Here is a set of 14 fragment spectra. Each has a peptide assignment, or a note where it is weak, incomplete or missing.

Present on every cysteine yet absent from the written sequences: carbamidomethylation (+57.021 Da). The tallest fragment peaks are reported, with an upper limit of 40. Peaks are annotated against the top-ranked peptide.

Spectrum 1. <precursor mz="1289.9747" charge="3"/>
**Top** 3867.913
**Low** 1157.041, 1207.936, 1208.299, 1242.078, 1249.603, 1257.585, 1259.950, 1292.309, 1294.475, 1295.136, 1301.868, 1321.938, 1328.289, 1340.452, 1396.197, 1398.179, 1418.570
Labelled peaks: 3867.913 precursor+
Sequences that fit:
1. YSPGSLQILDQLQLPEHCHYEALSSVQQASEAIR (confidence 60%)
2. YPGVSNYQVEEDIGKLKSCLTGFLQEYGLSVM[+15.9949]VK (confidence 5%)
3. none of these (confidence 35%)
Neutral mass: 3866.902 Da

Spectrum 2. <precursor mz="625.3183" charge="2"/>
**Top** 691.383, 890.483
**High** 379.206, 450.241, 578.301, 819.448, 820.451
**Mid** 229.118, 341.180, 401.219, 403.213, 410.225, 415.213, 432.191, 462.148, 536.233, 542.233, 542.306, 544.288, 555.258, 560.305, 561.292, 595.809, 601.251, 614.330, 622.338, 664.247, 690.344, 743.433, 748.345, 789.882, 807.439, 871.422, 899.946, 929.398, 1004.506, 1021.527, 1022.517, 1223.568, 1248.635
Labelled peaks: 379.206 y3+ +FGR, 450.241 y4+ +A, 578.301 y5+ +Q, 691.383 y6+ +I, 819.448 y7+ +Q, 410.225 y7++, 890.483 y8+ +A, 1021.527 y9+ +M, 229.118 b2+ +DL, 871.422 b8+, 1004.506 y9-NH3+, 542.233 b5-NH3+, 820.451 y7+ iso1
Sequences that fit:
1. DLMAQIQAFGR (confidence 99%)
Backbone bonds with an ion: 7 of 10 | Neutral mass: 1248.622 Da

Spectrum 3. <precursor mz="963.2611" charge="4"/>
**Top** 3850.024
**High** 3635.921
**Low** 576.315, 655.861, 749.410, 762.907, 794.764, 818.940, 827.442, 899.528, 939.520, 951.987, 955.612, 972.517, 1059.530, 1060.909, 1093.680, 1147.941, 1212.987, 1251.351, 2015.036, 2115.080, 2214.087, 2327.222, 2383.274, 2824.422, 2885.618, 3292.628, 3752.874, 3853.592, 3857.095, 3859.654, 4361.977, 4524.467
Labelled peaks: 2115.080 y20+, 2214.087 y21+ +V, 2327.222 y22+ +L, 2824.422 y26+, 3635.921 y33+, 818.940 b14++, 794.764 b21+++, 1060.909 b29+++, 3850.024 precursor+
Sequences that fit:
1. VDPVNFKLLSHCLLVTLASHHPADFTPAVHASLDK (confidence 60%)
2. none of these (confidence 40%)
Neutral mass: 3849.015 Da

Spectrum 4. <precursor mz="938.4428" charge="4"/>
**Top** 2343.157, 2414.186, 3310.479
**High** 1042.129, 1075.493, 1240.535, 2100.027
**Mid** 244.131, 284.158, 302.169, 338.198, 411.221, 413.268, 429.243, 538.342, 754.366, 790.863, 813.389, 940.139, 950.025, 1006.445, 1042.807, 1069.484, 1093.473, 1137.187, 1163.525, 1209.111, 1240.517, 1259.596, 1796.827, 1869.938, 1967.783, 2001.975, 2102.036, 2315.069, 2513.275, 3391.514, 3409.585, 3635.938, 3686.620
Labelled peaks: 754.366 y6+, 1006.445 y8+ +DH, 1093.473 y9+ +S, 1240.535 y10+ +F, 1796.827 y16+, 1042.129 y28+++, 3310.479 y30+ +SV, 3409.585 y31+ +V, 1137.187 y31+++, 3391.514 y31-H2O+
Sequences that fit:
1. LEVVSVLQNDHPMGGNTYTAEALAFSDHMFTEAR (confidence 60%)
2. none of these (confidence 40%)
Neutral mass: 3749.742 Da

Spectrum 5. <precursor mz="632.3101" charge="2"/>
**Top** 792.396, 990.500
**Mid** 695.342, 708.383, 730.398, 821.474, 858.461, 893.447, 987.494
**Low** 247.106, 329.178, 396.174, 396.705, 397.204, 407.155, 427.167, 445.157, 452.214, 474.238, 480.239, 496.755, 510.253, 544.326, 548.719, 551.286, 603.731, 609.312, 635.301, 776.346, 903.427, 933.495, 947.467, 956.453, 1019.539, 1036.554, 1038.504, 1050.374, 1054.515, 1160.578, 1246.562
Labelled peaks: 551.286 y5+, 695.342 y7+ +GS, 792.396 y8+ +P, 396.705 y8++, 893.447 y9+ +T, 990.500 y10+ +P
Sequences that fit:
1. AAMPTPGSTAGFR (confidence 90%)
Backbone bonds with an ion: 5 of 12 | Neutral mass: 1262.606 Da

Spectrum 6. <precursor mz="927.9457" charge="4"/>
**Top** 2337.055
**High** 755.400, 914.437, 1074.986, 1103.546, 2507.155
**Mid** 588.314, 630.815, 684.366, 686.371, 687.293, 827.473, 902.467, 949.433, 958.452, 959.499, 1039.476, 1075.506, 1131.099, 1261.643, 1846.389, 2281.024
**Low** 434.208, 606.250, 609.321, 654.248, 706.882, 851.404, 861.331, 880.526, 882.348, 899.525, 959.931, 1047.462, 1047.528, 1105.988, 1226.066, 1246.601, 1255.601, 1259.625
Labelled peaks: 827.473 y7+, 914.437 y15++, 1039.476 y17++ +YS, 1074.986 y18++ +A, 2337.055 y20+ +GM, 2507.155 y22+ +GL, 684.366 b5+, 755.400 b6+ +A, 902.467 b7+ +F, 959.499 b8+ +G, 1103.546 b10+ +SG, 1259.625 b12+ +VG, 949.433 y16-NH3++
Sequences that fit:
1. RMWPLAFGSGVGLGMAYSNCQHDFQAPYLLHGK (confidence 90%)
Backbone bonds with an ion: 12 of 32 | Neutral mass: 3707.754 Da

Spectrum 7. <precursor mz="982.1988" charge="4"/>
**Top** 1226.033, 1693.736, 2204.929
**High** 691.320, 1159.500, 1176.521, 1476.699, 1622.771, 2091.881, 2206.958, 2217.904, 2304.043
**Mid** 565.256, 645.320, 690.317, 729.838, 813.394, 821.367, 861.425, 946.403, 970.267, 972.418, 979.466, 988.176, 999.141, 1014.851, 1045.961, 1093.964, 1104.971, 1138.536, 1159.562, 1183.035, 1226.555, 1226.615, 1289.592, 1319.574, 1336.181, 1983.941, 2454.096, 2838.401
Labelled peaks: 1693.736 y14+, 565.256 y14+++, 972.418 y16++ +YS, 1045.961 y17++ +F, 2204.929 y18+ +N, 2304.043 y19+ +V, 1226.033 y20++ +F, 690.317 b6+, 1176.521 b11+, 1289.592 b12+ +L, 645.320 b12++, 1622.771 b14+ +WF, 861.425 b15++ +V, 1093.964 y18-H2O++, 1159.500 b11-NH3+, 729.838 b13-NH3++
Sequences that fit:
1. REFDAAVNSGELWFVNFYSPGCSHCHDLAPTWR (confidence 90%)
Backbone bonds with an ion: 9 of 32 | Neutral mass: 3924.766 Da

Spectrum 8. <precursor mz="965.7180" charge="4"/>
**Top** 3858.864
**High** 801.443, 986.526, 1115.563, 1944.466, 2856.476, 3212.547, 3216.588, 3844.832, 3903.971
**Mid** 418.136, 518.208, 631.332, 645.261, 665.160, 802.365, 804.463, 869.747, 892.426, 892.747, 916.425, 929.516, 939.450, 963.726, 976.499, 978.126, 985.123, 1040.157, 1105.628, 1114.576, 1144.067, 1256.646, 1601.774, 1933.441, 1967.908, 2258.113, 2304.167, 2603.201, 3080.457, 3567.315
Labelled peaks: 631.332 y5+, 801.443 y7+ +GL, 929.516 y8+ +Q, 986.526 y9+ +G, 1114.576 y10+ +Q, 1256.646 y12+ +AA, 1040.157 y27+++, 418.136 b3+ +CEQ, 645.261 b5+ +VQ, 892.426 b22+++, 3212.547 b28-NH3+
Sequences that fit:
1. CEQVQPGYFRPFLDHLTWEAEAAQGQGLEVVER (confidence 90%)
Backbone bonds with an ion: 10 of 32 | Neutral mass: 3858.843 Da

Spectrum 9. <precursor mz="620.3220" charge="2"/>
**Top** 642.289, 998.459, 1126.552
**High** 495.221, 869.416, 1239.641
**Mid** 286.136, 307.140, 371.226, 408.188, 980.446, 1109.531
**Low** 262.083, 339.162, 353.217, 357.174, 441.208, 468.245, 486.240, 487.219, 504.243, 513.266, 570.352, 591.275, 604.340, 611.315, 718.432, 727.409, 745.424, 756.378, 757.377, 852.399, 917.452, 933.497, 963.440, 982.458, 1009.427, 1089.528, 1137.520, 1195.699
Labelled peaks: 307.140 y2+ +CK, 408.188 y3+ +T, 495.221 y4+ +S, 642.289 y5+ +F, 869.416 y7+ +NL, 998.459 y8+ +E, 1126.552 y9+ +K, 371.226 b3+ +LKE, 745.424 b6+ +NLF, 933.497 b8+ +ST, 852.399 y7-NH3+, 980.446 y8-H2O+, 1109.531 y9-NH3+, 353.217 b3-H2O+, 468.245 b4-NH3+, 727.409 b6-H2O+, 611.315 precursor-H2O++, 1239.641 precursor+, 262.083 int TC, 339.162 int ENL-H2O, 357.174 int ENL, 504.243 int ENLF
Sequences that fit:
1. LKENLFSTCK (confidence 99%)
Backbone bonds with an ion: 7 of 9 | Neutral mass: 1238.629 Da

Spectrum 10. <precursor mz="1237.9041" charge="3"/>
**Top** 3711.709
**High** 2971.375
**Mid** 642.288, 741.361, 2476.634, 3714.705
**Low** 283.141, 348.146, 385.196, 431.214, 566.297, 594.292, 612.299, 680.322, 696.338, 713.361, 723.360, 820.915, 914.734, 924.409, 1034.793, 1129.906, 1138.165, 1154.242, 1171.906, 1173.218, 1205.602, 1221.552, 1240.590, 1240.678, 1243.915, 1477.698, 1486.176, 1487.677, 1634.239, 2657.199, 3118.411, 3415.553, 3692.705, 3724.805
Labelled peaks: 680.322 y5+, 2971.375 y26+, 1486.176 y26++, 3118.411 y27+ +F, 594.292 b5+, 741.361 b6+ +F, 723.360 b6-H2O+, 566.297 a5+, 3711.709 precursor+
Sequences that fit:
1. EAVFFFPSEGAQNTEHPAPEENNTLQFEFQEK (confidence 60%)
2. none of these (confidence 40%)
Neutral mass: 3710.690 Da

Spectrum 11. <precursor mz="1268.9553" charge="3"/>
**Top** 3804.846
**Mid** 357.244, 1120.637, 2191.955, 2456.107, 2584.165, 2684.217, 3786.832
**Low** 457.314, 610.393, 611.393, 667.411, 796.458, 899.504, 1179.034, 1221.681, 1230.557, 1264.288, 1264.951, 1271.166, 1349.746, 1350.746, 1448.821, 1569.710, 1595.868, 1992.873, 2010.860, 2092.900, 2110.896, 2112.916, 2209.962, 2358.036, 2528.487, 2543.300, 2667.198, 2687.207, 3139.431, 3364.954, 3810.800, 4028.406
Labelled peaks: 357.244 y3+ +PIK, 610.393 y6+ +PGV, 667.411 y7+ +G, 796.458 y8+ +E, 1120.637 y11+ +PNL, 1221.681 y12+ +T, 1349.746 y13+ +Q, 1448.821 y14+ +V, 1595.868 y15+ +F, 1271.166 y24++, 2110.896 b20+, 2209.962 b21+ +V, 1179.034 b22++ +F, 2456.107 b23+ +V, 2584.165 b24+ +Q, 1569.710 b29++, 2092.900 b20-H2O+, 2191.955 b21-H2O+, 2667.198 b25-H2O+, 3804.846 precursor+, 1350.746 y13+ iso1
Sequences that fit:
1. GSETSHCFTGLSPEAEYGVTVFVQTPNLEGPGVPIK (confidence 90%)
Backbone bonds with an ion: 11 of 35 | Neutral mass: 3803.844 Da

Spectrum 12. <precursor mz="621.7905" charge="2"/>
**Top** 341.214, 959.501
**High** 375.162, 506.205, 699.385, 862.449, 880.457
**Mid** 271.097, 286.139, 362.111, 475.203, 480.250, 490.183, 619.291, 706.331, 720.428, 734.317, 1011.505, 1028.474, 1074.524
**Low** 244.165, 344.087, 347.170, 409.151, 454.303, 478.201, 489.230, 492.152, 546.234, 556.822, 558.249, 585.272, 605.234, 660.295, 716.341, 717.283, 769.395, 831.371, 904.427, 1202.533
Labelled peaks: 720.428 y6+, 880.457 y7+ +C, 1011.505 y8+ +M, 862.449 y7-H2O+
Sequences that fit:
1. CAMCAELFLK (confidence 90%)
Backbone bonds with an ion: 3 of 9 | Neutral mass: 1241.566 Da

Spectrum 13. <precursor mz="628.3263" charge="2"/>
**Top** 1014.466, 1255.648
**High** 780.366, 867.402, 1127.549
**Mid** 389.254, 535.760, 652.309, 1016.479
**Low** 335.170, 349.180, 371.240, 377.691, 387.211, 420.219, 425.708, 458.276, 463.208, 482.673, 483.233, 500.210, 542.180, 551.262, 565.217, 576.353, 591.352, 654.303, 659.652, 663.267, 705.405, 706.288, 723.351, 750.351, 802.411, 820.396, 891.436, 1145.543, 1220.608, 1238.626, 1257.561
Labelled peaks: 349.180 y3+ +SSR, 420.219 y4+ +A, 551.262 y5+ +M, 652.309 y6+ +T, 723.351 y7+ +A, 780.366 y8+ +G, 867.402 y9+ +S, 1014.466 y10+ +F, 1127.549 y11+ +L, 389.254 b3+ +KLF, 705.405 b7+, 371.240 b3-H2O+, 458.276 b4-H2O+, 1255.648 precursor+
Sequences that fit:
1. KLFSGATMASSR (confidence 99%)
Backbone bonds with an ion: 9 of 11 | Neutral mass: 1254.638 Da

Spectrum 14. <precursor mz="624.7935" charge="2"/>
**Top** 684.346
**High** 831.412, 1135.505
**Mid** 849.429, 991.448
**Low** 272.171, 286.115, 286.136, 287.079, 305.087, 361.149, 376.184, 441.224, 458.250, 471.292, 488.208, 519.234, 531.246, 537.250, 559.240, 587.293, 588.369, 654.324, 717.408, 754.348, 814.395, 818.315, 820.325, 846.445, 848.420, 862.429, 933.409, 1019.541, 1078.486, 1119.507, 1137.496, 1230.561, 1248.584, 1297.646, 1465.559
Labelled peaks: 272.171 y2+ +PR, 458.250 y3+ +W, 587.293 y4+ +E, 684.346 y5+ +P, 831.412 y6+ +F, 991.448 y7+ +C, 1078.486 y8+ +S, 1135.505 y9+ +G, 441.224 y3-NH3+, 814.395 y6-NH3+, 559.240 y9-H2O++, 1248.584 precursor+
Sequences that fit:
1. IGSCFPEWPR (confidence 99%)
Backbone bonds with an ion: 8 of 9 | Neutral mass: 1247.572 Da

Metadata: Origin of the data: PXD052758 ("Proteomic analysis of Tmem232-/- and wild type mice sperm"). The sample was prepared from Mus musculus. Proteins were cut into peptides with trypsin. The mass spectrometer used for acquisition was timsTOF Pro. Processing: isotope clusters collapsed and converted to charge 1; other peaks left as measured.